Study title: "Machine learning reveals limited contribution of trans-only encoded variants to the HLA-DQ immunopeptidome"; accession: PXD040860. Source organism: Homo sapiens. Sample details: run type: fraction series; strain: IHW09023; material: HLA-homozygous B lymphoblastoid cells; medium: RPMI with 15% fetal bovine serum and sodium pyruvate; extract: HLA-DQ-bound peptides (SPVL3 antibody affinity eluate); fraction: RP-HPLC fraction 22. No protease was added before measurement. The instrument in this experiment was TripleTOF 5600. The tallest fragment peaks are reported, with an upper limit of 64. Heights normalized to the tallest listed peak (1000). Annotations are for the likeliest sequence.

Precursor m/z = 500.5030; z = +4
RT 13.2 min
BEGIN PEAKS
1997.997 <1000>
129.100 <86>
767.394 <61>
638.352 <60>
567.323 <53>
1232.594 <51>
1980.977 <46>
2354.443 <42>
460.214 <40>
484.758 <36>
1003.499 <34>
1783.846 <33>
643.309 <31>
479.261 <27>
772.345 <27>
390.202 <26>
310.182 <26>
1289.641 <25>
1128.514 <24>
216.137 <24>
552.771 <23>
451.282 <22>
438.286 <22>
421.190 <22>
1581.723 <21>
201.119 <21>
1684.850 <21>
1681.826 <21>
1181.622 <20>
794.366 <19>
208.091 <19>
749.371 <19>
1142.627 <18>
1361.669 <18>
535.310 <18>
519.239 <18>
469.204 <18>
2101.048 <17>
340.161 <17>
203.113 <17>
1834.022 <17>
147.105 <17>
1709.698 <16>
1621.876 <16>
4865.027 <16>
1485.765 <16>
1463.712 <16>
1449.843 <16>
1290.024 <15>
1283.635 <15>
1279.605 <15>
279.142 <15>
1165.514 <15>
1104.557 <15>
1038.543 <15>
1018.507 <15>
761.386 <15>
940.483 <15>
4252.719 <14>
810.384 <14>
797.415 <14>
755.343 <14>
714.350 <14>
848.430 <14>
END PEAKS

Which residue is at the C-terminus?
The residue is lysine (K).

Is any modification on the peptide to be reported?
Modified: yes (oxidation on M8).

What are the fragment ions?
216.137: b2, 310.182: y2, 421.190: b7-NH3++, 438.286: y3, 460.214: b4, 552.771: b9++, 567.323: y4, 638.352: y5, 749.371: y6-H2O, 761.386: y12-H2O++, 767.394: y6, 772.345: b13-H2O++, 1104.557: b9, 1232.594: b10, 1279.605: y10-H2O, 1361.669: b11, 1783.846: y14

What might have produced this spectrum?
SKEDIERM[Oxidation]VQEAEKYK
Assignment confidence: 99%

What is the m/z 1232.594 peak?
mz=1232.594; ion=b10; description=the first 10 residues (SKEDIERMVQ), charge 1+

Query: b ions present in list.
b2, b4, b9, b10 and b11.

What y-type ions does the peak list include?
y2, y3, y4, y5, y6 and y14.

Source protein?
Heat shock cognate 71 kDa protein (HSPA8, P11142), residues 511 to 526.